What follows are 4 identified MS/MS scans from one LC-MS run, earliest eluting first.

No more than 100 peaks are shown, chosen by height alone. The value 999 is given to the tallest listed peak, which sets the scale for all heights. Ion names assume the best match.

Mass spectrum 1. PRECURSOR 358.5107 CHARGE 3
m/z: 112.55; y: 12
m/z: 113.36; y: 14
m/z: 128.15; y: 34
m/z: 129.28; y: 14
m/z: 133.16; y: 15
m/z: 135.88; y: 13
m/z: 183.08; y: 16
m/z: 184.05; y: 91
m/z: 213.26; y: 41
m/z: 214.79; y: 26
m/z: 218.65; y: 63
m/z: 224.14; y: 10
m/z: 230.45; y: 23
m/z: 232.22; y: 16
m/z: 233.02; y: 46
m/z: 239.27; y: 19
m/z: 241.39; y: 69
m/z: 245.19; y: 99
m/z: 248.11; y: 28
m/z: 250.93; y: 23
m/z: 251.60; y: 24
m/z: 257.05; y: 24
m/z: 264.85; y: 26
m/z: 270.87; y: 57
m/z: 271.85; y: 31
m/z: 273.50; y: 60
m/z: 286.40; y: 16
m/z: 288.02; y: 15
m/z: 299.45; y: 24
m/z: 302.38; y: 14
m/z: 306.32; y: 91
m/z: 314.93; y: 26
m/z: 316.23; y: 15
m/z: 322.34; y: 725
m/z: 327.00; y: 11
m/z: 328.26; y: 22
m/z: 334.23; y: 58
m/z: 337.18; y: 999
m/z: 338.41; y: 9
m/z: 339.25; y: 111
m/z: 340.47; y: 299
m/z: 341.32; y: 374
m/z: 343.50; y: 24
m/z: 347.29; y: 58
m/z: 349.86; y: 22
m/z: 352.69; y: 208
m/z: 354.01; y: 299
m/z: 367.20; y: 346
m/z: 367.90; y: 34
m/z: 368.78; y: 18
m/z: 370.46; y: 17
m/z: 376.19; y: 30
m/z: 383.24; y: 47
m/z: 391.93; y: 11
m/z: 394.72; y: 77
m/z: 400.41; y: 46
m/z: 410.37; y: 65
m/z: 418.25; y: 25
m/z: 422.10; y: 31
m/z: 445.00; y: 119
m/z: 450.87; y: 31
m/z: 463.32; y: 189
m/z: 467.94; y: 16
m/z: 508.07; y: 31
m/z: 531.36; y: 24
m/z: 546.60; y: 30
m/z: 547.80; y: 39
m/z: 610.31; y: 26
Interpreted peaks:
- 184.05: b1++
- 339.25: a1
- 352.69: prec-H2O+++
- 354.01: y6++
- 367.20: b1
- 463.32: y4
- 610.31: y5
Match: (tmt)-HPM(ox)AC(cam)GR - 0.85

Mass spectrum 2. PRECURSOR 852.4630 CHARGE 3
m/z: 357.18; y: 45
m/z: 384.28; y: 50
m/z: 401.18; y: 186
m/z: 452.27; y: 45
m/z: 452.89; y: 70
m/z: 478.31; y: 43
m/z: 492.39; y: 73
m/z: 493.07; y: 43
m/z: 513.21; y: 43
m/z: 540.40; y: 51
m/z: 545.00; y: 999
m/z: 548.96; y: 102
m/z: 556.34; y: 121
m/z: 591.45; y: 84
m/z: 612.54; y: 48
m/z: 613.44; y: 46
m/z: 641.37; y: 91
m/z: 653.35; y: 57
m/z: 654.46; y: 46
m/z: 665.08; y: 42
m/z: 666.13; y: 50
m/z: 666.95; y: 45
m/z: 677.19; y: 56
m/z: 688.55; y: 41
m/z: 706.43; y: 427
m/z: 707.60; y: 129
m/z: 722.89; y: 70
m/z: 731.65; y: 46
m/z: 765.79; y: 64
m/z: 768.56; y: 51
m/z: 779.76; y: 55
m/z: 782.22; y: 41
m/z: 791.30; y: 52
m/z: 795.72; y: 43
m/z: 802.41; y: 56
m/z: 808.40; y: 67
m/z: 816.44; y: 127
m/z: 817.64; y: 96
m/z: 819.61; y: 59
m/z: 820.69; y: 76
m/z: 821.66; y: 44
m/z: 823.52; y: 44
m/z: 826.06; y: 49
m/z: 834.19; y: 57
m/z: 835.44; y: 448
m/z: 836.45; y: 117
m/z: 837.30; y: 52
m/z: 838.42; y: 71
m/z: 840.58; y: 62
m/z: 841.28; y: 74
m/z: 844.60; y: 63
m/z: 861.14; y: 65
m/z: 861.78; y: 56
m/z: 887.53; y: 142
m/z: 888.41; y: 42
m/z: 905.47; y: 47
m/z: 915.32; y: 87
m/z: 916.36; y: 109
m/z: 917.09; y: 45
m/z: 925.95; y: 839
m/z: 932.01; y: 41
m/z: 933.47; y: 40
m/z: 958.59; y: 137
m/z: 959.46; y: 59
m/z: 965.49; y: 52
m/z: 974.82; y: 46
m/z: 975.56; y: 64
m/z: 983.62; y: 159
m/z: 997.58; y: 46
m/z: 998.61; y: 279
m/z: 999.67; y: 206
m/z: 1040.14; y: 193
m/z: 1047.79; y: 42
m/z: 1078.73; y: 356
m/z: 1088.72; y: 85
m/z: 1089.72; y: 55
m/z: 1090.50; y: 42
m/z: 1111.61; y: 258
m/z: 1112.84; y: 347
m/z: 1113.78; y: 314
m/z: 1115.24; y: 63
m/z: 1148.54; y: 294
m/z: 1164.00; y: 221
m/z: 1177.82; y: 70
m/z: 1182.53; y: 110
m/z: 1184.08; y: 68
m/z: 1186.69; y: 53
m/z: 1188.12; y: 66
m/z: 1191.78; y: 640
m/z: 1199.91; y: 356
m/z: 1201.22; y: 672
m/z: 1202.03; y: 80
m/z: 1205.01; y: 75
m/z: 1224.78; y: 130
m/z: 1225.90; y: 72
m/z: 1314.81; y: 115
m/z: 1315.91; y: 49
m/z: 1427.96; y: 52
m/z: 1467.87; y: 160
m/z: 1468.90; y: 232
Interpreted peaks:
- 401.18: y3
- 478.31: b2
- 545.00: y9++
- 556.34: b7++
- 591.45: b3
- 641.37: b9++
- 706.43: b4
- 707.60: b4 isotope
- 722.89: y13++
- 816.44: y6-NH3
- 835.44: b5
- 836.45: b5 isotope
- 861.14: y15++
- 887.53: y7-NH3
- 888.41: y7-NH3 isotope
- 925.95: y16++
- 958.59: y8-NH3
- 959.46: y8-NH3 isotope
- 975.56: y8
- 998.61: b6
- 999.67: b6 isotope
- 1088.72: y9
- 1089.72: y9 isotope
- 1111.61: b7
- 1112.84: y19++
- 1182.53: b19-H2O++ or b19-NH3++
- 1224.78: b8
- 1225.90: b8 isotope
- 1467.87: b11
Match: (tmt)-TFIDEYLLGADLAAYLRPER - 0.99

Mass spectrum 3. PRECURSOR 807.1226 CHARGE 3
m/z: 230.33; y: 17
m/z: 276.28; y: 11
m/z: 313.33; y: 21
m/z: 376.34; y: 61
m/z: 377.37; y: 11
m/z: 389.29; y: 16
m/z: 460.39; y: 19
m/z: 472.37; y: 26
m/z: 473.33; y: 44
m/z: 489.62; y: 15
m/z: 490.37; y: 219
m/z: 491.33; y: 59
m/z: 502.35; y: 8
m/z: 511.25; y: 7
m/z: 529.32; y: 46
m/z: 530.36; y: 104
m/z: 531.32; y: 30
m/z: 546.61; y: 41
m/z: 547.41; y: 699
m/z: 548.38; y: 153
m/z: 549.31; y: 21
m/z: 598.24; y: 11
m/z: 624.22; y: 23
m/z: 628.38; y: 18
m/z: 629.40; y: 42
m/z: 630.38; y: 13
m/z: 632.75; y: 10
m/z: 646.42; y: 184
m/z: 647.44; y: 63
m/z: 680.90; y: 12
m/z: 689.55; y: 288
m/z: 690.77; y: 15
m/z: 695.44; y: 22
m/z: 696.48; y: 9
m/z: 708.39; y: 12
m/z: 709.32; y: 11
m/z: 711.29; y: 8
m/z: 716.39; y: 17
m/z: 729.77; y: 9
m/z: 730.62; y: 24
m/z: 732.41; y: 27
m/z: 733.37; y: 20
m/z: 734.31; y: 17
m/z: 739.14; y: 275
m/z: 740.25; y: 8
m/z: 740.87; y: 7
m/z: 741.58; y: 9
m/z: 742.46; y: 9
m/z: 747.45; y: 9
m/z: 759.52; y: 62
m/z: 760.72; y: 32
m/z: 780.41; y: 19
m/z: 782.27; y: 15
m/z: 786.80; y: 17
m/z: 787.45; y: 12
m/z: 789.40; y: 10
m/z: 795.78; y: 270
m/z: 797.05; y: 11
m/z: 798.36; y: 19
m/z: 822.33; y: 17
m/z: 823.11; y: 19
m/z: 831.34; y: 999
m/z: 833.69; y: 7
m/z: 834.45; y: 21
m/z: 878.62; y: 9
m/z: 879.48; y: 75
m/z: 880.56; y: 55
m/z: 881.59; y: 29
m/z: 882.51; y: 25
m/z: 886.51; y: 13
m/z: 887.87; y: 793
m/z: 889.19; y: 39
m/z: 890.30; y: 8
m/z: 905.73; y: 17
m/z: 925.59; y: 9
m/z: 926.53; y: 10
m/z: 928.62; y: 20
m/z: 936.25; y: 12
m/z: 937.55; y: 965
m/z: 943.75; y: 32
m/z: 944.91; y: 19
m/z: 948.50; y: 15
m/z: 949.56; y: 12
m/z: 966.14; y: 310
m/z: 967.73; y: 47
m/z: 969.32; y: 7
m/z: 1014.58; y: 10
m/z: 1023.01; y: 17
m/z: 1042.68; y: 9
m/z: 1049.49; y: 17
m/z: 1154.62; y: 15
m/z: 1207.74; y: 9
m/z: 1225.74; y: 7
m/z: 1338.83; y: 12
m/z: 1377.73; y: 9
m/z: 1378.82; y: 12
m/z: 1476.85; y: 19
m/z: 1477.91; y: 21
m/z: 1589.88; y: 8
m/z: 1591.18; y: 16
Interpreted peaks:
- 376.34: y1
- 377.37: y1 isotope
- 473.33: y2-NH3
- 490.37: y2
- 491.33: y2 isotope
- 529.32: y3-H2O
- 530.36: y3-NH3
- 531.32: y3-NH3 isotope
- 547.41: y3
- 548.38: y3 isotope
- 629.40: y4-NH3
- 630.38: y4-NH3 isotope
- 646.42: y4
- 647.44: y4 isotope
- 689.55: b10++
- 739.14: b11++
- 759.52: y5
- 795.78: b12++
- 831.34: b13++
- 879.48: b5
- 887.87: b14++
- 943.75: y7
- 944.91: y7 isotope
Match: (tmt)-DLEEYSPSNLVIALVGNK(tmt) - 0.99

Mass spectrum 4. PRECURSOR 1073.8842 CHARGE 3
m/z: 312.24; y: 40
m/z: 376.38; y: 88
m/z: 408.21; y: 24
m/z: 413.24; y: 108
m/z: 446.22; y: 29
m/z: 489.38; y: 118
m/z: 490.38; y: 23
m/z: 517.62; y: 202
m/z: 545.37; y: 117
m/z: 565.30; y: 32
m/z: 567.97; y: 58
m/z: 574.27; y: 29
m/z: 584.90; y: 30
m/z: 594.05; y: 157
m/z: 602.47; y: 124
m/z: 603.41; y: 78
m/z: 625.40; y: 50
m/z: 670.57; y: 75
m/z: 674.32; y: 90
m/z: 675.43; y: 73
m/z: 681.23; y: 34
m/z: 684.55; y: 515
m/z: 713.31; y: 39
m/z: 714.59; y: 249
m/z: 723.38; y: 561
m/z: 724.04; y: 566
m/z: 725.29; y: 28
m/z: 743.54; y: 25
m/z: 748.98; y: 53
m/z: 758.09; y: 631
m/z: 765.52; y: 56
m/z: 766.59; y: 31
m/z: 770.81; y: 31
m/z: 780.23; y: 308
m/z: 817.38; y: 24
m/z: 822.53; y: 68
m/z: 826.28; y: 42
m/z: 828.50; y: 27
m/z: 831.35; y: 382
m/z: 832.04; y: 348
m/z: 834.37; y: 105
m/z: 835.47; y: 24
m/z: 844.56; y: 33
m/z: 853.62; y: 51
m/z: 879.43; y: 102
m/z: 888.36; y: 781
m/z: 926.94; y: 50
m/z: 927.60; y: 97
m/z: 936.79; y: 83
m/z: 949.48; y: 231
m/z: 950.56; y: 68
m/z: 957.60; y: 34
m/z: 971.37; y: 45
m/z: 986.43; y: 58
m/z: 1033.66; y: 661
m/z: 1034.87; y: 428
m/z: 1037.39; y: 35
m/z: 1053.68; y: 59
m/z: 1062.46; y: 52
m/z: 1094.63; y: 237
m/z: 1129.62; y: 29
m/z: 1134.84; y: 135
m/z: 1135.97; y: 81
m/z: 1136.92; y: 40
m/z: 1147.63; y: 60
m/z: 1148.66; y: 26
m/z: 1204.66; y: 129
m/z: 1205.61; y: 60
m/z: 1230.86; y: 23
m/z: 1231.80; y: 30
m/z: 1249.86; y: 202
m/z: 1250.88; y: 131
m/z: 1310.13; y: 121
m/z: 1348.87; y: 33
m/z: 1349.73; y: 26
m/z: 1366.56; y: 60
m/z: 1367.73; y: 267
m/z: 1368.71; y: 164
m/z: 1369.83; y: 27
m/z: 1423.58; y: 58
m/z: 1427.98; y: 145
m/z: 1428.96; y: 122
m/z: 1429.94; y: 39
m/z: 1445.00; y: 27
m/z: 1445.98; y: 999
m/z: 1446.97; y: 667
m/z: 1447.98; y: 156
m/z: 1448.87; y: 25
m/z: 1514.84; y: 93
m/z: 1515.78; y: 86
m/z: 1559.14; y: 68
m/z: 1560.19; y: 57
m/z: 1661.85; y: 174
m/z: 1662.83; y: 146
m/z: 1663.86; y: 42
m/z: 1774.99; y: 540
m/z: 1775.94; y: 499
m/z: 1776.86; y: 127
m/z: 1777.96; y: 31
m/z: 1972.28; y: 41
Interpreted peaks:
- 376.38: y1
- 446.22: b2
- 489.38: y2
- 490.38: y2 isotope
- 517.62: y7++
- 545.37: b3
- 567.97: y8++
- 602.47: y3
- 674.32: b4
- 684.55: b10++
- 723.38: y11++
- 758.09: b11++
- 765.52: y4
- 766.59: y4 isotope
- 780.23: y12++
- 822.53: b12-H2O++
- 831.35: b12++
- 834.37: b5
- 835.47: b5 isotope
- 844.56: y13-H2O++
- 853.62: y13++
- 888.36: b13++
- 936.79: b14++ or y6
- 949.48: b6
- 950.56: b6 isotope
- 1033.66: y7
- 1037.39: y16++
- 1129.62: b8-H2O
- 1134.84: y8
- 1135.97: y8 isotope
- 1147.63: b8
- 1148.66: b8 isotope
- 1204.66: b9
- 1205.61: b9 isotope
- 1231.80: y9-H2O
- 1249.86: y9
- 1250.88: y9 isotope
- 1348.87: y10
- 1367.73: b10
- 1368.71: b10 isotope
- 1427.98: y11-H2O
- 1428.96: y11-H2O isotope
- 1445.98: y11
- 1446.97: y11 isotope
- 1514.84: b11
- 1515.78: b11 isotope
- 1559.14: y12
- 1560.19: y12 isotope
- 1661.85: b12
- 1662.83: b12 isotope
- 1774.99: b13
- 1775.94: b13 isotope
Match: (tmt)-ESVEC(cam)DPTGYFFLPVDTPGNYILK(tmt) - 0.99

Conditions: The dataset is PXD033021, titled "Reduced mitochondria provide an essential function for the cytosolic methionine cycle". The sample was taken from Paratrimastix pyriformis. Conditions of this sample: material: cells; tmt channels: differential centrifugation subcellular fractions (LOPIT). The protease here was trypsin. These are CID spectra acquired on Orbitrap Fusion. Fragment m/z values are accurate only to about 0.5.